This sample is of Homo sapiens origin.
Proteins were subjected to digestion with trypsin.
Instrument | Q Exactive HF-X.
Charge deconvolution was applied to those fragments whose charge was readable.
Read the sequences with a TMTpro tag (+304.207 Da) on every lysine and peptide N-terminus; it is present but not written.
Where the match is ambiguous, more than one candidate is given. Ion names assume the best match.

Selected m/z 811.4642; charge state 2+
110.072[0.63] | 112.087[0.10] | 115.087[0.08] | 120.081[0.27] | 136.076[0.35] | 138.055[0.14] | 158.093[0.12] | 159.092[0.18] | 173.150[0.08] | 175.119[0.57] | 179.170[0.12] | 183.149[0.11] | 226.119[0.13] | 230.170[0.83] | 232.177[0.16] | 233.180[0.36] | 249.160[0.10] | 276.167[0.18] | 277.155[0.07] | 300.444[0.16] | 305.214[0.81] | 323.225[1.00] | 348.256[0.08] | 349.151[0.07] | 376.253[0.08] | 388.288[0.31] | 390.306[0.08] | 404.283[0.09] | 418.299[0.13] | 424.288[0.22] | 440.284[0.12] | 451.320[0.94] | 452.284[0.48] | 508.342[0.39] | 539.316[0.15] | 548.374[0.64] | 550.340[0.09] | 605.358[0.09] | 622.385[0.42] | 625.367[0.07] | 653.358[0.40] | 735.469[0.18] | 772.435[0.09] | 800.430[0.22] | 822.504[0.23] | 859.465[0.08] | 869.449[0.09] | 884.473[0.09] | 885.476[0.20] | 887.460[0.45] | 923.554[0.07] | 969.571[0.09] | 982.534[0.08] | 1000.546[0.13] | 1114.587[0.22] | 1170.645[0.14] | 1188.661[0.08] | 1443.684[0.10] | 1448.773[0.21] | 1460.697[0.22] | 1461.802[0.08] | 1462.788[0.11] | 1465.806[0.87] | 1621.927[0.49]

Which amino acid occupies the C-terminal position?
Lysine, K.

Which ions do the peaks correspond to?
120.08 (imm(F)), 305.21 (cleaved tag), 349.15 (internal-SNF), 424.29 (a1), 451.32 (y1), 452.28 (b1), 508.34 (y2), 539.32 (b2), 605.36 (y3-NH3), 622.39 (y3), 625.37 (a3), 653.36 (b3), 735.47 (y4), 772.44 (a4), 800.43 (b4), 822.50 (y5), 859.47 (a5), 869.45 (b5-H2O), 887.46 (b5), 969.57 (y6), 982.53 (b6-H2O), 1000.55 (b6), 1114.59 (b7), 1170.65 (y8), 1621.93 (prec)

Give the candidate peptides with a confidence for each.
FSNFSINGK - 99%